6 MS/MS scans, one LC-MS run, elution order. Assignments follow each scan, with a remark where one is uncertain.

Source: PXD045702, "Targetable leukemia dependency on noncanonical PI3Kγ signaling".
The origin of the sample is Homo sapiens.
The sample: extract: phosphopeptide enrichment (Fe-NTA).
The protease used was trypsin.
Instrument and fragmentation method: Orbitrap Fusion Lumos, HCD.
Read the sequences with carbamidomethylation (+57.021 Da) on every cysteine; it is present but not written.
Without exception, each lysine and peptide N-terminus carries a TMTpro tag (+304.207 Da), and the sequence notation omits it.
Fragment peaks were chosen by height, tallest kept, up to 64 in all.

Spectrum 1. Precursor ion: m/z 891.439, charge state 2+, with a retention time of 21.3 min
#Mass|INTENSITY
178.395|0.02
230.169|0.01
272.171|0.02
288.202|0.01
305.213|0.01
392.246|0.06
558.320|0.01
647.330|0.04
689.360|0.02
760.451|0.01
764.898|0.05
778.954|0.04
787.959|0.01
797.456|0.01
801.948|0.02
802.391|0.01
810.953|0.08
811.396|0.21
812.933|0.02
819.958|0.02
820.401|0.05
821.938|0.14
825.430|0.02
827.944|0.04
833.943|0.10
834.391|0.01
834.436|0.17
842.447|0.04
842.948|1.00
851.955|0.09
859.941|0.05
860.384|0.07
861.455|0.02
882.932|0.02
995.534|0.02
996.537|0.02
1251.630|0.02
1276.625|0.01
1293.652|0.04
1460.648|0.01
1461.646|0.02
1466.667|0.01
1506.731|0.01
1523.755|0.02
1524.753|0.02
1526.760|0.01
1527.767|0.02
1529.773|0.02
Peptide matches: {"SPS[Phospho]MPENLNRPR": 0.55, "S[Phospho]PSMPENLNRPR": 0.35}
The fragments leave the site open.
Identified fragments, assuming the first: {"272.17": "y(2)", "995.53": "y(8)", "392.25": "b(1)", "558.32": "b(3)-H3PO4", "689.36": "b(4)-H3PO4", "842.45": "p-H3PO4(2+)", "882.93": "p-NH3(2+)", "305.21": "cleaved tag", "996.54": "y(8)+i"}

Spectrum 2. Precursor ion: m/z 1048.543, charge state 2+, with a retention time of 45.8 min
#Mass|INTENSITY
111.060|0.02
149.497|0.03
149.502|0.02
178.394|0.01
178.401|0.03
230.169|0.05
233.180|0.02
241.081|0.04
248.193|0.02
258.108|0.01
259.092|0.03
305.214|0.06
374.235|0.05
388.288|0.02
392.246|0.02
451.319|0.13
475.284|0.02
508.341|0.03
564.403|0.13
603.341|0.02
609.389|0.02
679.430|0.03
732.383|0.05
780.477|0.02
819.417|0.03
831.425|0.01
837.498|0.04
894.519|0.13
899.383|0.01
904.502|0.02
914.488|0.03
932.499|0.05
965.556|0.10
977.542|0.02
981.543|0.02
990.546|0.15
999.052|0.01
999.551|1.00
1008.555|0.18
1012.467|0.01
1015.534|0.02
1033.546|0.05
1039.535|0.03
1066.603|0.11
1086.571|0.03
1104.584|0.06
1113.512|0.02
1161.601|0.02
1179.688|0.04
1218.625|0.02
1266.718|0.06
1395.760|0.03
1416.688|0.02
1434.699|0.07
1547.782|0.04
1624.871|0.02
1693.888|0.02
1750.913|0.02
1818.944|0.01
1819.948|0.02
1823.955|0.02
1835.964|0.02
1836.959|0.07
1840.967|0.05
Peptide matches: {"S[Phospho]TQESLTAGGTDLK": 0.75, "ST[Phospho]QESLTAGGTDLK": 0.20}
The fragments leave the site open.
Identified fragments, assuming the first: {"451.32": "y(1)", "564.40": "y(2)", "679.43": "y(3)", "780.48": "y(4)", "837.50": "y(5)", "894.52": "y(6)", "965.56": "y(7)", "1066.60": "y(8)", "1179.69": "y(9)", "1266.72": "y(10)", "1395.76": "y(11)", "1624.87": "y(13)", "475.28": "b(2)-H3PO4", "603.34": "b(3)-H3PO4", "732.38": "b(4)-H3PO4", "819.42": "b(5)-H3PO4", "899.38": "b(5)-H2O", "932.50": "b(6)-H3PO4", "1012.47": "b(6)-H2O", "1033.55": "b(7)-H3PO4", "1113.51": "b(7)-H2O", "1104.58": "b(8)-H3PO4", "1161.60": "b(9)-H3PO4", "1218.63": "b(10)-H3PO4", "1434.70": "b(12)-H3PO4", "1547.78": "b(13)-H3PO4", "999.55": "p-H3PO4(2+)", "1039.54": "p-H2O(2+)", "258.11": "internal QE", "305.21": "cleaved tag"}

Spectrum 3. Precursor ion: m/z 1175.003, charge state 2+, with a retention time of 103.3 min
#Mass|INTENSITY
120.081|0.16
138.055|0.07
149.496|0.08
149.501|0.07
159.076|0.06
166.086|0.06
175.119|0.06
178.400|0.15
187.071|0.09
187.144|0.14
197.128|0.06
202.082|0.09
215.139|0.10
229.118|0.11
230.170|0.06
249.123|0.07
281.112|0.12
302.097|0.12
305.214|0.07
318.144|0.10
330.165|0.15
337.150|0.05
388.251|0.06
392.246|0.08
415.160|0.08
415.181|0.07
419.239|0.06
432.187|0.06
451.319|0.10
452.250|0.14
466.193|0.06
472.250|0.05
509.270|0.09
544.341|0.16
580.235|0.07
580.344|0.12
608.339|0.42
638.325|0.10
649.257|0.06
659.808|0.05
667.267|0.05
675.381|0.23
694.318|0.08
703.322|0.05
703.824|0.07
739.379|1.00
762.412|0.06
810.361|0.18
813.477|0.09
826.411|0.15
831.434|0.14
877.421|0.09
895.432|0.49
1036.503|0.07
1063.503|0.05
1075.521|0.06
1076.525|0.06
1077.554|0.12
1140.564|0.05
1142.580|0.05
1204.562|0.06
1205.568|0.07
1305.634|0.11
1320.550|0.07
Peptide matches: {"M[Oxidation]GVMSS[Phospho]PTENSFTLDADF": 0.95}
Monoisotopic mass: 2347.9914 Da; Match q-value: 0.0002
Identified fragments: {"166.09": "y(1)", "281.11": "y(2)", "452.25": "b(1)", "509.27": "b(2)", "608.34": "b(3)", "739.38": "b(4)", "826.41": "b(5)", "1320.55": "b(9)", "810.36": "y(7)-H2O", "544.34": "b(3)-CH4SO", "675.38": "b(4)-CH4SO", "762.41": "b(5)-CH4SO", "895.43": "b(6)-H3PO4", "580.34": "a(3)", "159.08": "internal DA-CO", "187.07": "internal DA", "187.14": "internal TL-CO", "197.13": "internal TL-H2O", "202.08": "internal NS", "215.14": "internal TL", "229.12": "internal LD", "249.12": "internal FT", "302.10": "internal DAD", "330.17": "internal TLD", "415.18": "internal LDAD", "120.08": "Imm-F", "305.21": "cleaved tag"}

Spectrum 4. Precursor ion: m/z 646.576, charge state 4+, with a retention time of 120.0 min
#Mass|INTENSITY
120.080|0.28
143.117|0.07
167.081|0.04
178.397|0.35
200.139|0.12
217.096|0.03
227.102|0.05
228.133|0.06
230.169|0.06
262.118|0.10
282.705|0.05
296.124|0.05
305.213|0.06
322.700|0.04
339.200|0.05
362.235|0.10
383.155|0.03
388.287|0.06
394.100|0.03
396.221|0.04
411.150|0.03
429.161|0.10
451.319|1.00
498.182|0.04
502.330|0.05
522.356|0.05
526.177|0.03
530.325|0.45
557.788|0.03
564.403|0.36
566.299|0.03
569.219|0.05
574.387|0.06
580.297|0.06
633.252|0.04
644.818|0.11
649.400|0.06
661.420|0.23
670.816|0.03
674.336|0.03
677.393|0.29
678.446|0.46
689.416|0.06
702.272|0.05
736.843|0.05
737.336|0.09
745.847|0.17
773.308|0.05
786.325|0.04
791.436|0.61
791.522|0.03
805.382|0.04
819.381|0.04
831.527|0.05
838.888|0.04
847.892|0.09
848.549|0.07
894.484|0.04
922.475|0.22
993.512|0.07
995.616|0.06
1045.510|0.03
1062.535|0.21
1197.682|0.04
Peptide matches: {"GPAFNMAS[Phospho]PESDFGINLK": 0.99}
Monoisotopic mass: 2582.2737 Da; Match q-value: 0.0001
Identified fragments: {"451.32": "y(1)", "564.40": "y(2)", "282.71": "y(2)(2+)", "678.45": "y(3)", "791.52": "y(4)", "848.55": "y(5)", "995.62": "y(6)", "1197.68": "y(8)", "362.24": "b(1)", "530.33": "b(3)", "677.39": "b(4)", "791.44": "b(5)", "922.48": "b(6)", "993.51": "b(7)", "661.42": "y(3)-NH3", "831.53": "y(5)-NH3", "1062.54": "b(8)-H3PO4", "502.33": "a(3)", "649.40": "a(4)", "894.48": "a(6)", "200.14": "internal IN-CO", "227.10": "internal PE", "228.13": "internal IN", "262.12": "internal FN", "394.10": "internal S[Phospho]PE", "429.16": "internal PESD", "633.25": "internal PESDFG", "120.08": "Imm-F", "305.21": "cleaved tag"}

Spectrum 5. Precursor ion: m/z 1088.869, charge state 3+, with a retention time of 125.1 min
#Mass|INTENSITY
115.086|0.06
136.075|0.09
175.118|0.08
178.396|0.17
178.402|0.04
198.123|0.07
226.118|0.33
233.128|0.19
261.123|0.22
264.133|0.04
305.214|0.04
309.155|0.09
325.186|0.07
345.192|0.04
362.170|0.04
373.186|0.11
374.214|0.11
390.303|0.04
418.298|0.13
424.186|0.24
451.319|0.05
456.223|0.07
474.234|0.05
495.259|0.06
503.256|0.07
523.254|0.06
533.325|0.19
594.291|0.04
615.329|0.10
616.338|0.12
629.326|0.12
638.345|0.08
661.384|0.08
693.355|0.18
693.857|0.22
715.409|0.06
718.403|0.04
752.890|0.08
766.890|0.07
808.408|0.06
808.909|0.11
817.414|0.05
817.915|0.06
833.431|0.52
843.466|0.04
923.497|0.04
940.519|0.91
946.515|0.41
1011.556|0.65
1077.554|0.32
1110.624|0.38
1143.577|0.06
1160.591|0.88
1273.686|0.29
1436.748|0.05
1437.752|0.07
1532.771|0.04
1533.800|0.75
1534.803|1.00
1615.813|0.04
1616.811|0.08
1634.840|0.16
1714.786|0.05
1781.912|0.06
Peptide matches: {"IDQGDLMT[Phospho]PQFTPYYVAPQVLEAQR": 0.99}
Monoisotopic mass: 3263.5899 Da; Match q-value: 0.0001
Identified fragments: {"175.12": "y(1)", "374.21": "y(3)", "503.26": "y(4)", "616.34": "y(5)", "715.41": "y(6)", "843.47": "y(7)", "940.52": "y(8)", "1011.56": "y(9)", "1110.62": "y(10)", "1273.69": "y(11)", "1436.75": "y(12)", "1533.80": "y(13)", "1634.84": "y(14)", "1781.91": "y(15)", "418.30": "b(1)", "533.33": "b(2)", "661.38": "b(3)", "718.40": "b(4)", "833.43": "b(5)", "946.52": "b(6)", "1077.55": "b(7)", "923.50": "y(8)-NH3", "1160.59": "b(8)-H3PO4", "1532.77": "b(11)-H3PO4", "390.30": "a(1)", "198.12": "internal PQ-CO", "226.12": "internal PQ", "233.13": "internal PY-CO", "261.12": "internal PY", "325.19": "internal PQV", "362.17": "internal TPY", "373.19": "internal PQF", "424.19": "internal PYY", "474.23": "internal PQFT", "523.25": "internal PYYV", "594.29": "internal PYYVA", "638.35": "internal PQVLEA", "136.08": "Imm-Y", "305.21": "cleaved tag", "1437.75": "y(12)+i", "1534.80": "y(13)+i"}

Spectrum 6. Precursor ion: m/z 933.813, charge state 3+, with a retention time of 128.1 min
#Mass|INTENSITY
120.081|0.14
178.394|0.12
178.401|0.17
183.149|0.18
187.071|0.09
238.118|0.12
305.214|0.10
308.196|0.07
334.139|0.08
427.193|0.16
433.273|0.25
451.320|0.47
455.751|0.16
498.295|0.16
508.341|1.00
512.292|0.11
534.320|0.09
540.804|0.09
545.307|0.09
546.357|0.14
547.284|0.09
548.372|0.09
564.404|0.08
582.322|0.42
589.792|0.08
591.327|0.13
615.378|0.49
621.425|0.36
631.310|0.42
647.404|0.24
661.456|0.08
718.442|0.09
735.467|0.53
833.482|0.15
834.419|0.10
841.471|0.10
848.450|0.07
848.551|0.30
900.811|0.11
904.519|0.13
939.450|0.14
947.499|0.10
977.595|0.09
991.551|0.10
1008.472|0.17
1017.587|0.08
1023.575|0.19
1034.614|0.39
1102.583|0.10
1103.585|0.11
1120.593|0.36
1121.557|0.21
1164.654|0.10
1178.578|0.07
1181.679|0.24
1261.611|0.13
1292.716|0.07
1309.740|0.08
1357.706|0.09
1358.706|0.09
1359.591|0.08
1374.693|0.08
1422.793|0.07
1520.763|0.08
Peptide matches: {"QLS[Phospho]PES[Phospho]LGTLQFGELNLGK": 0.99}
Monoisotopic mass: 2798.4154 Da; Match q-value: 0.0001
Identified fragments: {"451.32": "y(1)", "508.34": "y(2)", "621.43": "y(3)", "735.47": "y(4)", "848.55": "y(5)", "977.60": "y(6)", "1034.61": "y(7)", "1181.68": "y(8)", "1309.74": "y(9)", "433.27": "b(1)", "546.36": "b(2)", "939.45": "b(5)", "718.44": "y(4)-NH3", "1017.59": "y(7)-NH3", "1164.65": "y(8)-NH3", "1292.72": "y(9)-NH3", "615.38": "b(3)-H3PO4", "841.47": "b(5)-H3PO4", "1008.47": "b(6)-H3PO4", "1121.56": "b(7)-H3PO4", "1178.58": "b(8)-H3PO4", "1359.59": "b(9)-H2O", "1520.76": "b(11)-H3PO4", "187.07": "internal GE", "334.14": "internal FGE", "120.08": "Imm-F", "305.21": "cleaved tag"}